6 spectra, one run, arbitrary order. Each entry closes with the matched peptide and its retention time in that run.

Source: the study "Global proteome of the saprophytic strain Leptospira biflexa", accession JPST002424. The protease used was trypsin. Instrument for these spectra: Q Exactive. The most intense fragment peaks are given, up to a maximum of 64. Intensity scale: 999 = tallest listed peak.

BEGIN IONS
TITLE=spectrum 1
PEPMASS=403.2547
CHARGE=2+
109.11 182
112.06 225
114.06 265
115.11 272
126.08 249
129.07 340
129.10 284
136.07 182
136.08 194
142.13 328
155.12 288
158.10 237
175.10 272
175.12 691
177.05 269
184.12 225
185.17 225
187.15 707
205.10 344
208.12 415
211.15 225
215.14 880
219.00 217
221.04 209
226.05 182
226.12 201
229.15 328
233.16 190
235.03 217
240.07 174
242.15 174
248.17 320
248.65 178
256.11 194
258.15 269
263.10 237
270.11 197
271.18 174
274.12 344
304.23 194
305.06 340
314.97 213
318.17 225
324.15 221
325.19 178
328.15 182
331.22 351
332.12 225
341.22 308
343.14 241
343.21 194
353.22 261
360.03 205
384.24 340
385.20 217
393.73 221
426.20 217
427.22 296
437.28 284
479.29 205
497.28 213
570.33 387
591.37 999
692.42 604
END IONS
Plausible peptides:
- ITLFGVR (prob. 0.99)
Fragment ions:
  175.12 y1
  331.22 y3
  591.37 y5
  692.42 y6
  215.14 b2
  158.10 y1-NH3
  187.15 a2
Recorded at 66.2 min

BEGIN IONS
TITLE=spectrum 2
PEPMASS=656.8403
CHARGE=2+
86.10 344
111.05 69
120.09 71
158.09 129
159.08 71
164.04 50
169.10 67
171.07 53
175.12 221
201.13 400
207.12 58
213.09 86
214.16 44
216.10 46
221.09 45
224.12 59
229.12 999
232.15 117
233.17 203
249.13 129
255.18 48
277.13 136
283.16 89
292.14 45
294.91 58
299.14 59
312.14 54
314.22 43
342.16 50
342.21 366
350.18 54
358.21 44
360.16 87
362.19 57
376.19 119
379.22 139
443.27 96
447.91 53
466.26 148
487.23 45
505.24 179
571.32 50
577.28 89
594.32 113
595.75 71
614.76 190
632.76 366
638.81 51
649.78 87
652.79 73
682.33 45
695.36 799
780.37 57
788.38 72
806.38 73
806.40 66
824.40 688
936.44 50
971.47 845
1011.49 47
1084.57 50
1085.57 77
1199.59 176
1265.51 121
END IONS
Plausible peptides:
- IDIFETQSFGR (prob. 0.99)
Fragment ions:
  175.12 y1
  232.15 y2
  379.22 y3
  466.26 y4
  594.32 y5
  695.36 y6
  824.40 y7
  971.47 y8
  1084.57 y9
  1199.59 y10
  229.12 b2
  342.21 b3
  158.09 y1-NH3
  362.19 y3-NH3
  577.28 y5-NH3
  806.38 y7-H2O
  201.13 a2
  314.22 a3
  216.10 internal QS
  249.13 internal FE-CO
  277.13 internal FE
  376.19 internal DIF
  505.24 internal DIFE
  86.10 immonium L/I
Recorded at 82.5 min

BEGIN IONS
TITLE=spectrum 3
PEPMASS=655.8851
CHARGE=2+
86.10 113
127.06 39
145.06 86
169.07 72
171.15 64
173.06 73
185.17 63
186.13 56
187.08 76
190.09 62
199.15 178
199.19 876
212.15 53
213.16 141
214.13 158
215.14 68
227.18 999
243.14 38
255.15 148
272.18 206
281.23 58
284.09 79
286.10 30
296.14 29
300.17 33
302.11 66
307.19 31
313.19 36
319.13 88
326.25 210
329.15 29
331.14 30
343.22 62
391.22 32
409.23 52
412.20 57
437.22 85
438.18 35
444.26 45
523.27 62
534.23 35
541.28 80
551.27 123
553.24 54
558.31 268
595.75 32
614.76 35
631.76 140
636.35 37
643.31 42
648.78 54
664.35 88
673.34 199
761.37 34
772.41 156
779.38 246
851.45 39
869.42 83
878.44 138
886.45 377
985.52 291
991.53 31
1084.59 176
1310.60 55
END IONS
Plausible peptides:
- ILVVNVDNTAPR (prob. 0.99)
Fragment ions:
  272.18 y2
  343.22 y3
  444.26 y4
  558.31 y5
  673.34 y6
  772.41 y7
  886.45 y8
  985.52 y9
  1084.59 y10
  227.18 b2
  326.25 b3
  255.15 y2-NH3
  541.28 y5-NH3
  869.42 y8-NH3
  199.19 a2
  171.15 internal VV-CO
  185.17 internal LV-CO
  199.15 internal VV
  213.16 internal LV
  313.19 internal VVN
  329.15 internal NVD
  86.10 immonium L/I
Recorded at 60.3 min

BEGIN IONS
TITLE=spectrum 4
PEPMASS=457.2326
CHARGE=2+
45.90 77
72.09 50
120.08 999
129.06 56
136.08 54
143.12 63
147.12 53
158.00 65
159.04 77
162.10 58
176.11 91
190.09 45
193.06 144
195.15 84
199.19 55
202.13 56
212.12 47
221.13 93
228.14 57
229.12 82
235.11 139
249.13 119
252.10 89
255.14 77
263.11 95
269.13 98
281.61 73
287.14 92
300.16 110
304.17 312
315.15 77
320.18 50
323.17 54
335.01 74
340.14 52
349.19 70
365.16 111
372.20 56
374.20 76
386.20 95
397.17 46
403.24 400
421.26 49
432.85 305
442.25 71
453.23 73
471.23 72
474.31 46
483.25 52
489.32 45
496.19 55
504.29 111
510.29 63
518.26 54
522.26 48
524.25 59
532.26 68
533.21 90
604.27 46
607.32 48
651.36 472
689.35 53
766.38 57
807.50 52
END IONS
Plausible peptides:
- FDFTVER (prob. 0.99)
Fragment ions:
  304.17 y2
  403.24 y3
  504.29 y4
  651.36 y5
  766.38 y6
  263.11 b2
  287.14 y2-NH3
  386.20 y3-NH3
  120.08 a1
  235.11 a2
  221.13 internal FT-CO
  229.12 internal VE
  249.13 internal FT
  72.09 immonium V
Recorded at 57.7 min

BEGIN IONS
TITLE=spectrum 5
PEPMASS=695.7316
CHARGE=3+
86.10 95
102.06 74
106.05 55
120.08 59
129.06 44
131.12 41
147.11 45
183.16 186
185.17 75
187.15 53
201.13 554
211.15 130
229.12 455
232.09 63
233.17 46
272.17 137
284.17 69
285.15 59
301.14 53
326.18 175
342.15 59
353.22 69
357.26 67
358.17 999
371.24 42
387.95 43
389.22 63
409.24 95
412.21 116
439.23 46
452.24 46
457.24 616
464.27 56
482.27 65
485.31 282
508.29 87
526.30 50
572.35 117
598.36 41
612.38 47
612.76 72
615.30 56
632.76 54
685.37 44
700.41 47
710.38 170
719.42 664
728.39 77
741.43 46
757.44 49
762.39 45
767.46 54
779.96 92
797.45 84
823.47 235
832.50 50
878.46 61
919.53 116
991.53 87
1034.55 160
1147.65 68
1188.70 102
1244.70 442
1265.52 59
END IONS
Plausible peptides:
- DIEVLGTIPIDSIFSPIQK (prob. 0.99)
Fragment ions:
  147.11 y1
  485.31 y4
  572.35 y5
  719.42 y6
  832.50 y7
  919.53 y8
  1147.65 y10
  1244.70 y11
  229.12 b2
  358.17 b3
  457.24 b4
  728.39 b7
  371.24 y3-NH3
  439.23 b4-H2O
  710.38 b7-H2O
  823.47 b8-H2O
  201.13 a2
  272.17 internal LGT
  326.18 internal PID
  526.30 internal PIDSI
  102.06 immonium E
  120.08 immonium F
Recorded at 146.6 min

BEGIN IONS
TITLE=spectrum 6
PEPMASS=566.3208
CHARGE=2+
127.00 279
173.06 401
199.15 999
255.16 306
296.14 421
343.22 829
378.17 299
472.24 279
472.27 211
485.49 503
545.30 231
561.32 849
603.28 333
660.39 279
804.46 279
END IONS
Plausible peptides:
- VVEGSVAFAPR (prob. 0.99)
Fragment ions:
  343.22 y3
  561.32 y5
  660.39 y6
  804.46 y8
  199.15 b2
  472.24 b5
  255.16 y2-NH3
  472.27 y4-H2O
Recorded at 49.0 min